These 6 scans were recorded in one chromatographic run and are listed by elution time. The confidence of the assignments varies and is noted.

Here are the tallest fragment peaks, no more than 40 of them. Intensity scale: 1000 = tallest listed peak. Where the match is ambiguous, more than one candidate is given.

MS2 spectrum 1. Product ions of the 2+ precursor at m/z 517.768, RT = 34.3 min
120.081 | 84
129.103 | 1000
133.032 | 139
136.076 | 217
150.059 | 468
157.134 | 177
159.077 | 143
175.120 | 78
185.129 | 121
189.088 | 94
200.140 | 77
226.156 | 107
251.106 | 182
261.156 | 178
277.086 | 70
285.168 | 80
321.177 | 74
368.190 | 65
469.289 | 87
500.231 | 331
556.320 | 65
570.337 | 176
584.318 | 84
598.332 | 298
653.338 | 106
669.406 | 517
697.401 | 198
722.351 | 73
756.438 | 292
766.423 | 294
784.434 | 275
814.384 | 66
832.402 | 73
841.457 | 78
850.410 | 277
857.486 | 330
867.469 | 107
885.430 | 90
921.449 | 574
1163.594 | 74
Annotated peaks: -
Putative peptide: unknown

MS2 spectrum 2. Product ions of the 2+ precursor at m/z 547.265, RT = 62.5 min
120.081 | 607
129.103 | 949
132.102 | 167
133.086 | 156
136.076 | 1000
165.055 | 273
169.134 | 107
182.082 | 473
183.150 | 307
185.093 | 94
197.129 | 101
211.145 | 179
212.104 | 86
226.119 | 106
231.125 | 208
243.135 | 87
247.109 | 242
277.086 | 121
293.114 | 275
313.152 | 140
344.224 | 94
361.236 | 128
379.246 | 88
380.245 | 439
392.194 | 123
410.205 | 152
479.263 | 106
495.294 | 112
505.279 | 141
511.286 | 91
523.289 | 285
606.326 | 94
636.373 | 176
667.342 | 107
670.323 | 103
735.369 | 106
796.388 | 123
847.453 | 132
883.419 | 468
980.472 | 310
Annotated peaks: 182.08 [y(1) +Y], 211.15 [b(2) +LP], 523.29 [b(5) +PNT], 636.37 [b(6) +I], 293.11 [y(2)-H2O], 505.28 [b(5)-H2O], 183.15 [a(2)], 495.29 [a(5)], 313.15 [int(PNT)], 410.21 [int(PPNT)], 670.32 [int(PPNTIM[Oxidation])], 136.08 [Imm-Y]
Putative peptide: LPPNTIM[Oxidation]EY
Estimated probability: 90%

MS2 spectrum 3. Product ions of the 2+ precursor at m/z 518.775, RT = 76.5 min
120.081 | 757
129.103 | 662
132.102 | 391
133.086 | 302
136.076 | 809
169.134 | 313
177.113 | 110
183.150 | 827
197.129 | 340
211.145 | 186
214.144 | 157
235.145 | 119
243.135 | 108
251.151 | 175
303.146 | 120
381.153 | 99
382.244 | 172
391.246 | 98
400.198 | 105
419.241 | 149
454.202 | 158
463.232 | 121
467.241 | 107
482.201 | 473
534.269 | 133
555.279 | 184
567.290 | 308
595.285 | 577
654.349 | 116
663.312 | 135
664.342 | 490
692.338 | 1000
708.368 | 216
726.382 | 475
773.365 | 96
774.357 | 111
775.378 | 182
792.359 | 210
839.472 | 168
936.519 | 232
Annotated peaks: 132.10 [y(1) +L], 463.23 [b(4)], 792.36 [b(7) +QSN], 774.36 [b(7)-H2O]
Putative peptide: HPDLQSNLL
Estimated probability: 55%
Alternative assignments: FSKSNGGNLL (confidence 10%); another sequence or form (confidence 35%)
Probable second peptide in the scan: VPITDQHIL [z=2] - 197.13 [b(2)], 382.24 [y(3)], 654.35 [b(6)], 726.38 [y(6)], 936.52 [y(8)]

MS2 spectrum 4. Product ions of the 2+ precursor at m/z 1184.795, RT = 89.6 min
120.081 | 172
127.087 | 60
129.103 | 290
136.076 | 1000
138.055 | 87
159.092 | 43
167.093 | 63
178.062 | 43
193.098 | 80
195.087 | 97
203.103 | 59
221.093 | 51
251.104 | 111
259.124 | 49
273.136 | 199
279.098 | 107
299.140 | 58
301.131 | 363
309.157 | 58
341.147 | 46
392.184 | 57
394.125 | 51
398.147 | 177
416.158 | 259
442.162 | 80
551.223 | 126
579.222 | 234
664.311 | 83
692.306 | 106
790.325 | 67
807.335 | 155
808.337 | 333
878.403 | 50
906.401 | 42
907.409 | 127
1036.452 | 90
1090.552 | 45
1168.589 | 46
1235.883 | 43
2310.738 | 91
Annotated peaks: -
Putative peptide: unidentified

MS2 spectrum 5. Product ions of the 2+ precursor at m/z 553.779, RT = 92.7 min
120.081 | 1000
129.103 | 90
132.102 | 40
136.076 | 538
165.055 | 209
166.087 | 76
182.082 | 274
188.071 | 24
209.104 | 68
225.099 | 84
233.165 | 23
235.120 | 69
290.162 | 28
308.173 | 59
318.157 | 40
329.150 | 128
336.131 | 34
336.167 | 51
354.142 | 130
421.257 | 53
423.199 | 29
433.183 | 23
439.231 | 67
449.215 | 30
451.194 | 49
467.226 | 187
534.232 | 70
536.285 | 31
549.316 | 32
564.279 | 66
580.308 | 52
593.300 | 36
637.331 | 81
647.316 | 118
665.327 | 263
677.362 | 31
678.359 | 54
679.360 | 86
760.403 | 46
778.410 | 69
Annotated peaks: 182.08 [y(1) +Y], 329.15 [y(2) +F], 336.17 [b(3) +TPH], 423.20 [b(4) +S], 665.33 [b(6) +EI], 778.41 [b(7) +I], 318.16 [b(3)-H2O], 534.23 [b(5)-H2O], 647.32 [b(6)-H2O], 760.40 [b(7)-H2O], 308.17 [a(3)], 637.33 [a(6)], 225.10 [int(HS)], 235.12 [int(PH)], 336.13 [int(HSE-H2O)], 354.14 [int(HSE)], 451.19 [int(PHSE)], 467.23 [int(HSEI)], 564.28 [int(PHSEI)], 677.36 [int(PHSEII)], 120.08 [Imm-F], 136.08 [Imm-Y]
Putative peptide: TPHSEIIFY
Estimated probability: 95%

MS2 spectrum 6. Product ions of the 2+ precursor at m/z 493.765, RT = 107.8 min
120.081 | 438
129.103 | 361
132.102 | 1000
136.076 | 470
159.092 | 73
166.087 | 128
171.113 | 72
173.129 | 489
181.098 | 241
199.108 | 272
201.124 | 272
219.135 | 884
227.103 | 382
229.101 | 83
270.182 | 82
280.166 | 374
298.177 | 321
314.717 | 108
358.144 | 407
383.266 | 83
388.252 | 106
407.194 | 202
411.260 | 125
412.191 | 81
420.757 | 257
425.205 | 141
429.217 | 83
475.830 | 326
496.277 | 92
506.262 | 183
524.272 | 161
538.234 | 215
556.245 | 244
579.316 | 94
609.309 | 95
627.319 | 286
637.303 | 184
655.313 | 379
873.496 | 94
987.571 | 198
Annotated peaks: 132.10 [y(1) +L], 219.14 [y(2) +S], 229.10 [b(2) +MP], 358.14 [b(3) +E], 556.25 [b(5) +PT], 655.31 [b(6) +V], 201.12 [y(2)-H2O], 538.23 [b(5)-H2O], 637.30 [b(6)-H2O], 627.32 [a(6)], 280.17 [int(PTV-H2O)], 298.18 [int(PTV)], 411.26 [int(PTVL)], 425.21 [int(PEPT)], 524.27 [int(PEPTV)]
Putative peptide: MPEPTVLSL
Estimated probability: 98%

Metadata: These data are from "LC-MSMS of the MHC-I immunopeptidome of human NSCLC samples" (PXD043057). Taxonomy: Homo sapiens. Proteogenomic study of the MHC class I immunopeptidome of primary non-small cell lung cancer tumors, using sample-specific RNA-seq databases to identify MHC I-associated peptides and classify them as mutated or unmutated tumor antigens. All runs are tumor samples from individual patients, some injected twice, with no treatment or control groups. The experiment did not involve protease digestion of the sample. The mass spectrometer used for acquisition was orbitrap.